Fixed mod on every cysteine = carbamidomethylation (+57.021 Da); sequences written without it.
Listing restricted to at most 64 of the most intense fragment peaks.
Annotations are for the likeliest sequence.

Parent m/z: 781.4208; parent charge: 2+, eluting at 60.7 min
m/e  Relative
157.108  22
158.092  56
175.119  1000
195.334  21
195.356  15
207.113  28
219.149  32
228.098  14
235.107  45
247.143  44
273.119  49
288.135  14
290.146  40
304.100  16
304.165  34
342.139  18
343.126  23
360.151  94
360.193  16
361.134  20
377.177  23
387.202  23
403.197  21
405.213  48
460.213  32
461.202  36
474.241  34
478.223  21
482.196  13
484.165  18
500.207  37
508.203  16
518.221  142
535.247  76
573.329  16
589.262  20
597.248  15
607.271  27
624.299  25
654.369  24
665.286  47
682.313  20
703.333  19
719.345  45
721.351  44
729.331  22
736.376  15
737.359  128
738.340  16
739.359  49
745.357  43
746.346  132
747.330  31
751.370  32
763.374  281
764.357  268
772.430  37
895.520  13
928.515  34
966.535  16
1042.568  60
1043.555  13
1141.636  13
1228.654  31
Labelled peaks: 175.119 -> y1 +R | 304.165 -> y2 +E | 573.329 -> y5 +GVL | 772.430 -> y7 +AQ | 928.515 -> y9 +GV | 1042.568 -> y10 +N | 1141.636 -> y11 +V | 1228.654 -> y12 +S | 235.107 -> b2 +AY | 157.108 -> y1-H2O | 158.092 -> y1-NH3 | 403.197 -> b4-H2O | 207.113 -> a2
Assignment: AYVSVNGVAQGVLER (high)
PTMs: none
Chemical formula: C68H112N20O22
Intensity explained: 38%
Measured neutral mass: 1560.827 Da

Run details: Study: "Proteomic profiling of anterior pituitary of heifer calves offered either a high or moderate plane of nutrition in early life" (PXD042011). The sample comes from Bos taurus. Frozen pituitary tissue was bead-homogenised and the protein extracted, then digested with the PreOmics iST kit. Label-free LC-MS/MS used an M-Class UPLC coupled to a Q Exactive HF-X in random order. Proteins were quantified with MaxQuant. Conditions of this sample: material: anterior pituitary; time: 21 weeks of age. Cleavage enzyme: trypsin. Precursor fragmentation: HCD.